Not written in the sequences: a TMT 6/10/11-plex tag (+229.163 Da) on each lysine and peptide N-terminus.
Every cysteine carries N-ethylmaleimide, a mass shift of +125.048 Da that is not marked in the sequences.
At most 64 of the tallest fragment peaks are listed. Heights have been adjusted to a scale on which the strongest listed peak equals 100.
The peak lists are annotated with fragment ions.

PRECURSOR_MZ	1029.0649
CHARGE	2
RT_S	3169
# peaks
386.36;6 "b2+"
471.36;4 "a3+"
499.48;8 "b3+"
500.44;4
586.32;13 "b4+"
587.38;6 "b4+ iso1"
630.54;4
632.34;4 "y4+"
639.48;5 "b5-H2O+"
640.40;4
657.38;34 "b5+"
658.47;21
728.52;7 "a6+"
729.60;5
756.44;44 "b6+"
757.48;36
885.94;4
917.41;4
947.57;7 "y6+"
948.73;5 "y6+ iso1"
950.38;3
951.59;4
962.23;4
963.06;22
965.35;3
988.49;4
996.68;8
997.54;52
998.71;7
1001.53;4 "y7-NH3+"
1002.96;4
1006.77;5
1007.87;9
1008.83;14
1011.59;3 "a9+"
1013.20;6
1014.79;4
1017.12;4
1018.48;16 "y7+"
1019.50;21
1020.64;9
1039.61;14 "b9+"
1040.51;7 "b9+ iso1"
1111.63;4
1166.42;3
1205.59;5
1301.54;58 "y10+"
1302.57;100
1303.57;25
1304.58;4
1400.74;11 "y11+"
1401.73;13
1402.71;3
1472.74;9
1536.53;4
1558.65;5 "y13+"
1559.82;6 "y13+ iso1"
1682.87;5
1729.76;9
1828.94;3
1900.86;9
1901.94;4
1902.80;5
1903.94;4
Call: VGLSAVPADACSGAQK [almost certain, 99%]
Monoisotopic mass: 2056.1029 Da; Precursor mass error: +6.0 ppm; Share of listed intensity explained: 36%; Cleavages seen: 8 of 15; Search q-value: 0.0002; Source protein: N-acylneuraminate cytidylyltransferase (Cmas, Q99KK2); Observed mass: 2056.115 Da; Stretches of unproven order: V1-G2, P7-D9, C11-S12, G13-K16

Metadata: The sample was taken from Mus musculus. Enzyme: trypsin. The instrument was LTQ Orbitrap Velos, and the fragmentation method was CID. Low-resolution MS/MS; allow 0.5 m/z on fragment masses.